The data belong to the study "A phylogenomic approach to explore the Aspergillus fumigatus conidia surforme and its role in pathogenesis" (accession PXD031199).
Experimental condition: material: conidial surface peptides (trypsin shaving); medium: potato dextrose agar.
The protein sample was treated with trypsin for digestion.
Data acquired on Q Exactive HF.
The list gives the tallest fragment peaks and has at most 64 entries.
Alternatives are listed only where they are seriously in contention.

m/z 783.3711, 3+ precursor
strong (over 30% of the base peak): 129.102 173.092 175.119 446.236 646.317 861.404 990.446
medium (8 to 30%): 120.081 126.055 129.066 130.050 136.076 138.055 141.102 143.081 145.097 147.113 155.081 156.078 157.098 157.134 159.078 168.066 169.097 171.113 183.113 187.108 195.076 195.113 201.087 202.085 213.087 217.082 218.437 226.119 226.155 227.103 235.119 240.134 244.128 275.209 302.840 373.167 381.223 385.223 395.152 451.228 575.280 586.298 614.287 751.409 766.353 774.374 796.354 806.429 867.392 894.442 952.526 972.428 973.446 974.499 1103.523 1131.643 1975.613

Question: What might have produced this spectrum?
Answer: ANKATAESEAASNLESQAEGVDR
Estimated confidence: 99%

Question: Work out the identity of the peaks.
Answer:
y1	175.119
y3++	195.113
ATA-H2O internal	226.119
b5-NH3++	235.119
ATA internal	244.128
b4	385.223
y4	446.236
y5	575.280
b13-H2O++	614.287
y6	646.317
y7	774.374
y8	861.404
y9-H2O	972.428
b10	973.446
y9	990.446
y10	1103.523

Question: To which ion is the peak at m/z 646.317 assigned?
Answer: At m/z 646.317 the ion is y6, which denotes the last 6 residues (AEGVDR), charge 1+.

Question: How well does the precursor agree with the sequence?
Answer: Calc. m/z 783.3702, error +1.1 ppm.